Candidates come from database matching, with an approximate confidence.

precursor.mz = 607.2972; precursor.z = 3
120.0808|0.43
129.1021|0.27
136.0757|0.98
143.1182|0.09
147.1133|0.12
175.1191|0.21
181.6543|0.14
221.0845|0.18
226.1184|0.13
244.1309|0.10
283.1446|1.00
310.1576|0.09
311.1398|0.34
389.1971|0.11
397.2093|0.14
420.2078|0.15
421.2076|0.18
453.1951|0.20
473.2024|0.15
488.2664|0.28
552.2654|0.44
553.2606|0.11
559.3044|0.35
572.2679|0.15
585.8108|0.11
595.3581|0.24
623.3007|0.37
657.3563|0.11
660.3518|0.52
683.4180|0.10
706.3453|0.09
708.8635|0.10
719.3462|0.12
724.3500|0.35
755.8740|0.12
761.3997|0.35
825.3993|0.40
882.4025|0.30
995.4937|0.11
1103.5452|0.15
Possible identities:
1. YFVDKNDLTTAVMM[+15.9949]R (prob. 0.55)
2. YFVDKNDLTTAVM[+15.9949]MR (prob. 0.40)
Same sequence; the site is what is uncertain.
Protein: Uncharacterized HTH-type transcriptional regulator Rv0472c (Rv0472c, P9WMD9) | Position in protein: 64-78 | Precursor neutral mass: 1818.870 Da
Assigned peaks for the first candidate: 283.1446 [a2], 136.0757 [imm. Y], 660.3518 [y6-CH4SO], 552.2654 [y4], 120.0808 [imm. F], 825.3993 [y7], 623.3007 [y5], 559.3044 [y5-CH4SO], 724.3500 [y6], 761.3997 [y7-CH4SO], 311.1398 [b2], 882.4025 [b7], 488.2664 [y4-CH4SO], 175.1191 [y1], 453.1951 [y3], 473.2024 [int. DKND], 995.4937 [b8], 389.1971 [y3-CH4SO], 244.1309 [int. DK], 706.3453 [y6-H2O]

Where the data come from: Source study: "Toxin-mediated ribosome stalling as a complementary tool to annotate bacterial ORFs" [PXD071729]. The analysed material came from Mycobacterium tuberculosis H37Rv. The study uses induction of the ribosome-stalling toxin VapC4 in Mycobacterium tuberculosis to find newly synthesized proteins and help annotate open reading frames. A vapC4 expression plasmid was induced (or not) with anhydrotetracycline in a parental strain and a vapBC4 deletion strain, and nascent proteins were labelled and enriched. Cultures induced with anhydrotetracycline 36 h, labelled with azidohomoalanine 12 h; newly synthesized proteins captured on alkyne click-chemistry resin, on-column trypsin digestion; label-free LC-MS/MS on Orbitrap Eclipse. Digestion protease: trypsin. The data come from Orbitrap Eclipse.